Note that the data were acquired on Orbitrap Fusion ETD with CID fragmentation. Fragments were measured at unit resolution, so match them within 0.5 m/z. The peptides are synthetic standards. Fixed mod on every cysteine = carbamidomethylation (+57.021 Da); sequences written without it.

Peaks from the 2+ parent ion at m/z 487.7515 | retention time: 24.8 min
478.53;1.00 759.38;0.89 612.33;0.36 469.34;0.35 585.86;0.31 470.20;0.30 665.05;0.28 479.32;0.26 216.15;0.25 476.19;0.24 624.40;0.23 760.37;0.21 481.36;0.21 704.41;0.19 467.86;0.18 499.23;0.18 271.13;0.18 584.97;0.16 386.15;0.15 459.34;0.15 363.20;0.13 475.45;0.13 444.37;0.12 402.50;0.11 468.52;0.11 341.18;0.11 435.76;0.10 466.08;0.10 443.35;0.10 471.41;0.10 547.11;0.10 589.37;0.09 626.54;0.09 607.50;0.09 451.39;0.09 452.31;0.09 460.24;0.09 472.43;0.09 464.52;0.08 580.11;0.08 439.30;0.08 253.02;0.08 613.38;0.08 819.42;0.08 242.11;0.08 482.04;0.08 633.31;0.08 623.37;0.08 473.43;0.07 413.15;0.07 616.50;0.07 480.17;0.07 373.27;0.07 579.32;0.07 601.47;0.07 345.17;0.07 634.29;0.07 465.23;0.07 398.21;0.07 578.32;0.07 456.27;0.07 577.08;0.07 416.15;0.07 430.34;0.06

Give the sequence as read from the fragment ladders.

A precursor at m/z 487.7515 with charge 2+ means a neutral mass of 973.488 Da.

Start at 19.018 (water plus a proton) and follow the y series from the C-terminus:
y2 271.13: +252.11 = a gap, perhaps D + H
y3 386.15: +115.02 = D
y4 499.23: +113.08 = L/I
y5 612.33: +113.10 = L/I
y6 759.38: +147.05 = F
Remaining mass between the last y ion and MH+: 215.12 = a gap, perhaps K/Q + S, or N + T

b ions: N-terminus first, starting mass one proton (1.007):
b2 216.15: +215.14 = a gap, perhaps K/Q + S, or N + T
b3 363.20: +147.05 = F
b5 589.37: +226.17 = a gap, perhaps E + P, or L/I + L/I
b6 704.41: +115.04 = D
b7 819.42: +115.01 = D
Final b -> MH+ less water: 137.07 = H

Result: (215.14 Da)FLLDDH, incomplete where a mass is shown. L stands for leucine or isoleucine, which have the same mass.

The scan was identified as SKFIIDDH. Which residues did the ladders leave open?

215.14 = SK (calculated 215.127)
Its calculated mass is 973.487 Da, and the precursor gives 973.488.

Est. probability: 0.99
Interpreted peaks:
ion	m/z
y2	271.13
y3	386.15
y4	499.23
y5	612.33
y6	759.38
y7++	444.37
b2	216.15
b3	363.20
b5	589.37
b6	704.41
b7	819.42
b3-H2O	345.17
precursor-H2O++	478.53
y5 isotope	613.38
y6 isotope	760.37